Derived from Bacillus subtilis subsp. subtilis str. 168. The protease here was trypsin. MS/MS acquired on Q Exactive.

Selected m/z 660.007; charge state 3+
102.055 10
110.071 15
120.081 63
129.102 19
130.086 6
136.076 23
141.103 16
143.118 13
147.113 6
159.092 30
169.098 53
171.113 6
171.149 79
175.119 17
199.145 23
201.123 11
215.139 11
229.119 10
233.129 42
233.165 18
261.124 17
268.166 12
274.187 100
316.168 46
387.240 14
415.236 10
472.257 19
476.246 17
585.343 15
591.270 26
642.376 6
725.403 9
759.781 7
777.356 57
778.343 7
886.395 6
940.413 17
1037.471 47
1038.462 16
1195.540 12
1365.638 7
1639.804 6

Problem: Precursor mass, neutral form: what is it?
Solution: Evaluating 3 × (m/z − 1.00728) gives 1976.999 Da.

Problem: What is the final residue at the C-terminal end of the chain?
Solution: Arginine, R.

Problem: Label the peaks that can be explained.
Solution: 175.119: y(1) +R, 274.187: y(2) +V, 476.246: y(4) +SD, 591.270: y(5) +D, 777.356: y(6) +W, 940.413: y(7) +Y, 1037.471: y(8) +P, 1195.540: y(10) +GT, 1365.638: y(12) +GL, 199.145: b(2) +VV, 171.149: a(2), 141.103: internal-PA-CO, 143.118: internal-GL-CO, 169.098: internal-PA, 171.113: internal-GL, 233.129: internal-PY-CO, 261.124: internal-PY, 268.166: internal-VPA, 316.168: internal-PAF, 415.236: internal-VPAF, 472.257: internal-PAFVG, 585.343: internal-PAFVGL, 120.081: F immonium, 136.076: Y immonium, 159.092: W immonium

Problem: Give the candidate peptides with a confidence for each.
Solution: VVPAFVGLGTPYWDSDVR
Chance of being right: 99%

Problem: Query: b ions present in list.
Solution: b2.

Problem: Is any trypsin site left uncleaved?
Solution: No.

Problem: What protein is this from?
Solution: Glycerol kinase (glpK, P18157), residues 343 to 360.

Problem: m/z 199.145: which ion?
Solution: That peak, m/z 199.145, is b(2): the first 2 residues (VV), charge 1+.